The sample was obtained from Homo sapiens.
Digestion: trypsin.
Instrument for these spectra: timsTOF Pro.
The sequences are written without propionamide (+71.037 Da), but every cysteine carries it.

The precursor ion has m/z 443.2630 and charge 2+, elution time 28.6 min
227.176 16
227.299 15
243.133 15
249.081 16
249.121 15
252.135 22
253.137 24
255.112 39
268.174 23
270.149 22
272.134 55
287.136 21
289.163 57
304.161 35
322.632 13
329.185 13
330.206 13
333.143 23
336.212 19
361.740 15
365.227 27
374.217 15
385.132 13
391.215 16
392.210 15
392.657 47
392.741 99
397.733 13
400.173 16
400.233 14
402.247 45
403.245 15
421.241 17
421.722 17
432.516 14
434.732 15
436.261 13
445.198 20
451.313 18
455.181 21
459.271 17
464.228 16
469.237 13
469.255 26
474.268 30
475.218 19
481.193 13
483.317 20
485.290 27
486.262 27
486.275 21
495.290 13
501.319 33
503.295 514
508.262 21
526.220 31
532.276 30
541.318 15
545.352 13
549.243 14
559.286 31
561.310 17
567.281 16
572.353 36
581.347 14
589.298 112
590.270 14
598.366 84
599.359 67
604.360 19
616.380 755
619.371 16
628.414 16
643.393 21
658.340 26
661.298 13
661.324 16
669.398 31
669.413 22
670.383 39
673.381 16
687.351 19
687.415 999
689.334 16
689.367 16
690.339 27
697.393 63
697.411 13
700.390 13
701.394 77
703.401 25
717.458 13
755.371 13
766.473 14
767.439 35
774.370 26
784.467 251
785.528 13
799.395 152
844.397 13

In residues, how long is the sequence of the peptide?
8 residues.

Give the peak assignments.
252.135 b3-H2O
270.149 b3
272.134 y2-NH3
289.163 y2
329.185 internal TIN
392.741 y7++
402.247 y3
485.290 y4-H2O
486.262 y4-NH3
503.295 y4
598.366 y5-H2O
599.359 y5-NH3
616.380 y5
669.398 y6-H2O
670.383 y6-NH3
687.415 y6
767.439 y7-NH3
784.467 y7

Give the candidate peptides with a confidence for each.
TPALTINR - high

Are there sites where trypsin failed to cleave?
Missed sites: 0.